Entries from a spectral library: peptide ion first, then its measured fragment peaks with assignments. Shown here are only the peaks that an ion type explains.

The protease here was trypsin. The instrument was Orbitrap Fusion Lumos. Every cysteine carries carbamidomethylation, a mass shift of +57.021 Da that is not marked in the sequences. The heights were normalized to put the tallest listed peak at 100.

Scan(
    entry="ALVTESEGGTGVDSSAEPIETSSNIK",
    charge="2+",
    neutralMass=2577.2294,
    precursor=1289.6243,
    peaks=[
    (183.1124,3,"int VT-H2O"),
    (185.1282,16,"b2"),
    (201.1231,4,"int VT"),
    (211.1440,2,"int PI"),
    (231.0975,6,"int TE"),
    (260.1970,3,"y2"),
    (284.1963,7,"b3"),
    (289.1145,3,"int SSN"),
    (300.1196,5,"int TES-H2O"),
    (318.1299,4,"int TES"),
    (340.1866,5,"int EPI"),
    (367.2341,6,"b4-H2O"),
    (374.2398,4,"y3"),
    (385.2440,4,"b4"),
    (441.2327,5,"int PIET"),
    (461.2717,9,"y4"),
    (496.2754,5,"b5-H2O"),
    (514.2886,3,"b5"),
    (548.3035,15,"y5"),
    (583.3088,4,"b6-H2O"),
    (649.3510,28,"y6"),
    (760.3845,3,"y7-H2O"),
    (778.3936,25,"y7"),
    (891.4714,3,"y8"),
    (970.5180,6,"y9-H2O"),
    (971.5056,9,"y9-NH3"),
    (988.5297,100,"y9"),
    (1099.5671,5,"y10-H2O"),
    (1100.5559,2,"y10-NH3"),
    (1117.5676,18,"y10"),
    (1188.6078,11,"y11"),
    (1275.6426,11,"y12"),
    (1362.6736,20,"y13"),
    (1477.7026,26,"y14"),
    (1576.7720,2,"y15"),
    (1633.7913,14,"y16"),
    (1734.8441,4,"y17"),
    (1791.8628,6,"y18"),
    (1830.8848,3,"y19-H2O")
]
)
Confidence: 99%